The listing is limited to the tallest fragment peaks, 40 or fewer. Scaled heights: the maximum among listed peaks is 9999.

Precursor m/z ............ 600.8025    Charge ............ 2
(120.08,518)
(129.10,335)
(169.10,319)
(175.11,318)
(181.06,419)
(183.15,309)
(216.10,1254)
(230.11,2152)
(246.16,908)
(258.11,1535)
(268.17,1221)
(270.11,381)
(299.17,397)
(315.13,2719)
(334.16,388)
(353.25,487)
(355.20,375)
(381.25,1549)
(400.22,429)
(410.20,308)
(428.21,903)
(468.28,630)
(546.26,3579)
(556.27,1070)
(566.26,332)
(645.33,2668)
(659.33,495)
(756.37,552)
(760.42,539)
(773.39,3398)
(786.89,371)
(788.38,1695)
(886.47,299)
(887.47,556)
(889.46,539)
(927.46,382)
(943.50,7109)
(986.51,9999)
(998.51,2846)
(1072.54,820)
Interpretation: (cam)-AEGLQVGQDAR
Assignment confidence: moderate
Observed mass: 1199.590 Da
Ion assignments: y2 at 246.16 | y5 at 546.26 | y6 at 645.33 | y7 at 773.39 | y8 at 886.47 | y9 at 943.50 | y10 at 1072.54 | b2 at 258.11 | b3 at 315.13 | b4 at 428.21 | b5 at 556.27 | y7-NH3 at 756.37 | b4-H2O at 410.20 | a2 at 230.11 | a4 at 400.22 | internal GLQ at 299.17

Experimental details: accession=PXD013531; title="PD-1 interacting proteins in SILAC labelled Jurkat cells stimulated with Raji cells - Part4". Derived from Homo sapiens. Sample details: strain: Jurkat T cells with heavy-labelled Raji B cells; material: PD-1-OST affinity-purified complexes from cell lysate; extract: Strep-Tactin affinity purification. Peptides were produced with trypsin as the protease. Data acquired on Orbitrap Fusion Lumos. The peak lists were processed by MaxQuant, which moves fragments of known charge to their 1+ m/z.